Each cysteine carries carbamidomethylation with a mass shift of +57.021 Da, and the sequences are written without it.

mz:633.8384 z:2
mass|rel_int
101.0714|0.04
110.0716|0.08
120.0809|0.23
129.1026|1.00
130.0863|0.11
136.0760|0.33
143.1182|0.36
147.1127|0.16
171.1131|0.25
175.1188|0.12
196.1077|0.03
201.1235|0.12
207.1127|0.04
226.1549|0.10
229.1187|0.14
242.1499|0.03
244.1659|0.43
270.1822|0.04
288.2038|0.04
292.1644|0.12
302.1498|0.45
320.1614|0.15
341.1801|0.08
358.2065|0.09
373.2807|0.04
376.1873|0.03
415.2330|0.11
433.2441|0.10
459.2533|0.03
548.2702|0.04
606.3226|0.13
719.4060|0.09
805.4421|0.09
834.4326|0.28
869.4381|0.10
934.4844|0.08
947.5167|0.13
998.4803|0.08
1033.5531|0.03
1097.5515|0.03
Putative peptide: (+27.99)-YKIDIFTNPK (90%)
Monoisotopic mass: 1265.6656 Da
Explained intensity: 75%
Backbone bonds with an ion: 8 of 9
Protein match: Heat shock protein Hsp88 (SMACR_01721, A0A8S8ZYJ1)
Species: Sordaria macrospora
Residues the ladder does not order: Y1-K2
Fragment annotation: 129.1026 [y1-H2O], 302.1498 [b2-H2O], 244.1659 [y2], 136.0760 [immonium Y], 834.4326 [y7], 120.0809 [immonium F], 147.1127 [y1], 320.1614 [b2], 229.1187 [int ID], 947.5167 [y8], 606.3226 [y5], 201.1235 [int ID-CO], 292.1644 [a2], 415.2330 [b3-H2O], 130.0863 [y1-NH3], 226.1549 [y2-H2O], 433.2441 [b3], 719.4060 [y6], 358.2065 [y3], 341.1801 [y3-NH3], 548.2702 [b4], 459.2533 [y4], 376.1873 [int DIF]

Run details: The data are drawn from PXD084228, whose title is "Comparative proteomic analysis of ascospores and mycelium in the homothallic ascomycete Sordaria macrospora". Sample species: Sordaria macrospora. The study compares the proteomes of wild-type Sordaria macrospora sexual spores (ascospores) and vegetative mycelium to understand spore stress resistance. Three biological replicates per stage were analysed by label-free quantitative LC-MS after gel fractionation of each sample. Sample conditions: genotype: wild type; medium: SWG medium. The protease here was trypsin. Which instrument and fragmentation? Q Exactive HF and HCD.